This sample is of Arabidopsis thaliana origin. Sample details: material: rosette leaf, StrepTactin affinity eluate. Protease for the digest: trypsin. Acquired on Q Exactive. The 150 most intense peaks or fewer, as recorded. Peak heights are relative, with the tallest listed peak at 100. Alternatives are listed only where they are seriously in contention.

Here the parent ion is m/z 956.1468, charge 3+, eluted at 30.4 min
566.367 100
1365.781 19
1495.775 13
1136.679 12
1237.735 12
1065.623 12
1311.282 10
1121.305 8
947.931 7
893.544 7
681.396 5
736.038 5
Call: VAAEADLDTEEDLEQTATAVLDPPKPK
Assignment confidence: strong, 90%
Modified residues: none; Elemental formula: C123H200N30O48; Precursor mass error: +1.9 ppm; Intensity explained: 79%; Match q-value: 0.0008; Neutral mass: 2865.419 Da; Termini: one end was not made by the enzyme; Order taken from the database: V1-E14, T18-A19, V20-L21, P23-K27
Fragment ions:
566.367 → y5
1365.781 → y13
1136.679 → y11
1237.735 → y12
1065.623 → y10
893.544 → y8
681.396 → y6